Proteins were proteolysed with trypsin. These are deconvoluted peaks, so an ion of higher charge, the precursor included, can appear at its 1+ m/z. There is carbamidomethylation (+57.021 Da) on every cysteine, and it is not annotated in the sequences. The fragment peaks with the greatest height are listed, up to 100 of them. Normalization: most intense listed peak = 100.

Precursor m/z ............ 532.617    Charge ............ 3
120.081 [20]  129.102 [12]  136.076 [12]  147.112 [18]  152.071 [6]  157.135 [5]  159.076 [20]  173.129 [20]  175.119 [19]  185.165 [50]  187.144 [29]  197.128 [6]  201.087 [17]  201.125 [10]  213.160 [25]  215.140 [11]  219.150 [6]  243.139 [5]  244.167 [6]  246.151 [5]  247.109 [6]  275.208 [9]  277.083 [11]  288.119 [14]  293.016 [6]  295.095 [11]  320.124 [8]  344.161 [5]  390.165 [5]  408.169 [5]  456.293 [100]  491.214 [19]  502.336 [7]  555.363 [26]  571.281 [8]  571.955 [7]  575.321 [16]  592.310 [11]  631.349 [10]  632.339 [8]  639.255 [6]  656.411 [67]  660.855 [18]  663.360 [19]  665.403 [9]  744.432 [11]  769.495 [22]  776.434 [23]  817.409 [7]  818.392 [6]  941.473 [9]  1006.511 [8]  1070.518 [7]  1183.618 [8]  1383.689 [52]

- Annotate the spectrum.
  m/z 1383.689: y12
m/z 185.165: a2
m/z 213.160: b2
m/z 776.434: y7-H2O
m/z 147.112: y1
m/z 136.076: Imm-Y
m/z 129.102: y1-H2O
m/z 592.310: y10 2+
m/z 941.473: y8
m/z 665.403: y6
m/z 275.208: y2
m/z 1183.618: y10
m/z 1070.518: y9
m/z 502.336: y5

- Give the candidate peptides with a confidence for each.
  VLAELEM(+15.99)EYAGVKK (99%)